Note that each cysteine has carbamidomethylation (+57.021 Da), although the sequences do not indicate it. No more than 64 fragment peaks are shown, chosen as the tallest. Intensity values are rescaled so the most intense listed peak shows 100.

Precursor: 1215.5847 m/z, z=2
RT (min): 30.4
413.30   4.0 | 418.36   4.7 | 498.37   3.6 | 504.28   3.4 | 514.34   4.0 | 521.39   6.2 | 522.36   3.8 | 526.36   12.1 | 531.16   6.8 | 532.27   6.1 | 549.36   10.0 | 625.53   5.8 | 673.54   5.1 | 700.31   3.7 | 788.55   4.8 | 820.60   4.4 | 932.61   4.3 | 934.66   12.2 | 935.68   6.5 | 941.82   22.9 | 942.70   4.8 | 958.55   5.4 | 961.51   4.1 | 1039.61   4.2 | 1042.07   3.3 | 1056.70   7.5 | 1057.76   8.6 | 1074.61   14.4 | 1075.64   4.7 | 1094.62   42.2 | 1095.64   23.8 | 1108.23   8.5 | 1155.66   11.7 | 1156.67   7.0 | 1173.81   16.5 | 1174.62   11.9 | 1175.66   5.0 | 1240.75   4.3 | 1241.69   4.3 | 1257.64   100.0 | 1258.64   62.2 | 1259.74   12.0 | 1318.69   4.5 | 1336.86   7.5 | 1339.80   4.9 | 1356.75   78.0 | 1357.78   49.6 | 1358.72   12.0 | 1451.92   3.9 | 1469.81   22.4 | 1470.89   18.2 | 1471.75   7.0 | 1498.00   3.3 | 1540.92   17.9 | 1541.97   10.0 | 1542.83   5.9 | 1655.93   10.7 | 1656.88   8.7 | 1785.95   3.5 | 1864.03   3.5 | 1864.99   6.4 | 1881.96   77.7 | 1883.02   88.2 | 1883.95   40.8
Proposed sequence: SQYGLPEDAIVYCNFNQLYK[Label:13C(6)15N(2)] (prob. 0.99)
Monoisotopic mass: 2429.1453 Da
Precursor error: +3.9 ppm
Share of listed intensity explained: 81%
Bonds covered: 11 of 19
Source protein: UDP-N-acetylglucosamine--peptide N-acetylglucosaminyltransferase 110 kDa subunit (Ogt, Q8CGY8)
Position in protein: 833-852
Protein's organism: Mus musculus
Residues whose order the peaks leave open: S1-Q2, Y3-L5, P6-E7, N16-K20
Ions assigned: 1257.64 (y9), 1883.02 (y15 M+1), 1356.75 (y10), 1881.96 (y15), 1258.64 (y9 M+1), 1357.78 (y10 M+1), 1094.62 (y8), 1095.64 (y8 M+1), 941.82 (y15++), 1469.81 (y11), 1470.89 (y11 M+1), 1540.92 (y12), 1173.81 (b11), 1074.61 (b10), 934.66 (y7), 1174.62 (b11 M+1), 1155.66 (b11-H2O), 1655.93 (y13), 1541.97 (y12 M+1), 549.36 (b5), 1656.88 (y13 M+1), 1108.23 (y18++), 1056.70 (b10-H2O), 1336.86 (b12), 935.68 (y7 M+1), 1864.99 (y15-NH3), 521.39 (a5), 673.54 (y5), 1339.80 (y10-NH3), 1075.64 (b10 M+1), 418.36 (b4-H2O), 1318.69 (b12-H2O), 820.60 (y6), 1240.75 (y9-NH3), 932.61 (y15-H2O++), 961.51 (b9), 413.30 (y3-H2O), 1864.03 (y15-H2O)

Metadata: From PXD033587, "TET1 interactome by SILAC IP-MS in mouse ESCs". The material is from Mus musculus. Conditions of this sample: material: embryonic stem cells; silac mix: empty vector IP (light) vs Tet1 FLAG IP (heavy). Enzymatic digestion was performed using trypsin. Instrument used: LTQ Orbitrap Velos. Fragmentation used: CID. Low-resolution MS/MS; allow 0.5 m/z on fragment masses.